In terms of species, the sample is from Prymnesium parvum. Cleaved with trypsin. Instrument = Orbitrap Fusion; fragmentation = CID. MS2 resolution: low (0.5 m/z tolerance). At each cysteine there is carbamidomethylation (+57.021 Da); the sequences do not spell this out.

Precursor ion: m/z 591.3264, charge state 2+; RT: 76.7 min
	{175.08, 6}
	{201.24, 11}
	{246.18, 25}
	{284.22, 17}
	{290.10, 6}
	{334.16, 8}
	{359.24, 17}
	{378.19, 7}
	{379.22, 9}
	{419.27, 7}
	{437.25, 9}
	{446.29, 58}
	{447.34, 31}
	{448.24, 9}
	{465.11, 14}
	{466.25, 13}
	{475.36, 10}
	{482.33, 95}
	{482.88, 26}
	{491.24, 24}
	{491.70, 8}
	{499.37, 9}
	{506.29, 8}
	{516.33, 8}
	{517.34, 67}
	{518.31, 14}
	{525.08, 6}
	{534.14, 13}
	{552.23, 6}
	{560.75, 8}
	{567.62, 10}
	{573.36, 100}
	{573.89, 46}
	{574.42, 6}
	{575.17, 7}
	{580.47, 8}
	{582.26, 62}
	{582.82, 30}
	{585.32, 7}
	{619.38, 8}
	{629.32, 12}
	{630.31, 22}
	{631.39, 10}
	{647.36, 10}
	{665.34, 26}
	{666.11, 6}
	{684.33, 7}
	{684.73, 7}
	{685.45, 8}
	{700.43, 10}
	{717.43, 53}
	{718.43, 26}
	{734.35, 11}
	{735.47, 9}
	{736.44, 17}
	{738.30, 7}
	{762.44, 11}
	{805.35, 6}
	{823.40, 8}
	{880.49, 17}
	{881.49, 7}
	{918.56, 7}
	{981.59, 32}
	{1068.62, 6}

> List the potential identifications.
1. LSTYSIASIAR (confidence 99%)

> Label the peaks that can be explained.
175.08: y_1 | 201.24: b_2 | 246.18: y_2 | 284.22: b_3-H2O | 359.24: y_3 | 437.25: a_4 | 446.29: y_4 | 465.11: b_4 | 482.33: y_9-H2O++ | 491.24: y_9++ | 517.34: y_5 | 518.31: y_5 M+1 | 552.23: b_5 | 582.26: precursor-H2O++ | 630.31: y_6 | 631.39: y_6 M+1 | 647.36: b_6-H2O | 665.34: b_6 | 700.43: y_7-NH3 | 717.43: y_7 | 718.43: y_7 M+1 | 736.44: b_7 | 805.35: b_8-H2O | 823.40: b_8 | 880.49: y_8 | 881.49: y_8 M+1 | 918.56: b_9-H2O | 981.59: y_9 | 1068.62: y_10

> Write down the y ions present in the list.
y1, y2, y3, y4, y5, y6, y7, y8, y9 and y10.